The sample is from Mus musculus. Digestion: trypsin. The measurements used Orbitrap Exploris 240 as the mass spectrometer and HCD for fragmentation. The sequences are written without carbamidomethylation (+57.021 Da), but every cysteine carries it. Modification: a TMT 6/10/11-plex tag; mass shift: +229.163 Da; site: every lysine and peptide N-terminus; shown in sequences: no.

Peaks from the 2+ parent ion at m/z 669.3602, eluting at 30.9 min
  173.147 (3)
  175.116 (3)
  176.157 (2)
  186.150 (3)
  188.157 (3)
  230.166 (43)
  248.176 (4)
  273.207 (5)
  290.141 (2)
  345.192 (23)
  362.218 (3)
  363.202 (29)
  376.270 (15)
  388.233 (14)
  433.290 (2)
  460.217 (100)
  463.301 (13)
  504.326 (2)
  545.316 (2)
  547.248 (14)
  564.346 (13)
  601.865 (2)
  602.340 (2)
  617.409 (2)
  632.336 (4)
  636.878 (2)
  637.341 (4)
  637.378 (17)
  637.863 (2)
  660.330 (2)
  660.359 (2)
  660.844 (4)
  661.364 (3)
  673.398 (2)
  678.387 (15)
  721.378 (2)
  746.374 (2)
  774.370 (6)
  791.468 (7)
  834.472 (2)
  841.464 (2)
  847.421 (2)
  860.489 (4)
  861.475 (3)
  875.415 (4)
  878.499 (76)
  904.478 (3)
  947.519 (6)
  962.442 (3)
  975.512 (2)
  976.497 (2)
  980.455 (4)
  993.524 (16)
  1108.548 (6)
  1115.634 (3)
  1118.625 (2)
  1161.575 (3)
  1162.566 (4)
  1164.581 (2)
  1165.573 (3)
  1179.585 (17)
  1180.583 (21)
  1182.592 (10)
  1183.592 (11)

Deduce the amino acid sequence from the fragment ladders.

Precursor m/z = 669.3602, charge = 2+, neutral mass = 1336.706 Da.

y ladder (C-terminus first), start = water + proton (19.018):
y1 376.270: +357.252 = K(+229.16)
y2 463.301: +87.031 = S
y3 564.346: +101.045 = T
y4 678.387: +114.041 = N
y5 791.468: +113.081 = L/I
y6 878.499: +87.031 = S
y7 993.524: +115.025 = maybe D
Beyond the last y ion, up to the whole peptide (MH+): 344.19 = D with the terminal +229.16

In the b series, reading runs from the N-terminus and begins at a proton (1.007):
b1 345.192: +344.185 = D with the terminal +229.16
b2 460.217: +115.025 = maybe D
b3 547.248: +87.031 = S
b4 660.330: +113.082 = L/I
b5 774.370: +114.040 = N
b6 875.415: +101.045 = T
b7 962.442: +87.027 = S
MH+ less water exceeds the last b ion by 357.26, corresponding to K(+229.16)

From these steps alone: D<gap 115.025>SLNTSK. Each L may be isoleucine.

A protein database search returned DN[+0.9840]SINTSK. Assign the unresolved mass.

N[+0.9840] accounts for the 115.025 gap (calc. 115.027).
The peptide's calculated mass is 1336.724 Da.

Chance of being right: 99%
Labelled peaks: 230.166 intact tag; 345.192 b1; 376.270 y1; 460.217 b2; 463.301 y2; 547.248 b3; 564.346 y3; 632.336 a4; 660.330 b4; 660.359 prec-H2O²⁺; 660.844 prec-NH3²⁺; 661.364 y4-NH3; 678.387 y4; 746.374 a5; 774.370 b5; 791.468 y5; 847.421 a6; 860.489 y6-H2O; 861.475 y6-NH3; 875.415 b6; 878.499 y6; 962.442 b7; 975.512 y7-H2O; 976.497 y7-NH3; 993.524 y7